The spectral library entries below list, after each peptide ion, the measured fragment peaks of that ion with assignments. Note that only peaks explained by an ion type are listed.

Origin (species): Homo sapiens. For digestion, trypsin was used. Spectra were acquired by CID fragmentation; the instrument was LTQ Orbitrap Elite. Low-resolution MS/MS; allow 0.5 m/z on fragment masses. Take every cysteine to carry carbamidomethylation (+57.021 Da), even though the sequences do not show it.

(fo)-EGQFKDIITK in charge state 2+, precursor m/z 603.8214
248.2	33 y2
325.1	27 b3-H2O
343.1	13 b3
361.2	13 y3
474.3	49 y4
475.3	21 y4 isotope
490.2	23 b4
525.3	67 y9 2+
571.4	14 y5-H2O
589.4	36 y5
590.5	17 y5 isotope
594.8	100 parent-H2O 2+
716.3	10 b6-NH3
717.5	28 y6
733.3	62 b6
734.3	21 b6 isotope
846.3	34 b7
847.4	17 b7 isotope
864.5	44 y7
865.5	17 y7 isotope
959.6	25 b8
960.6	10 b8 isotope
1060.6	12 b9
Confidence: 0.90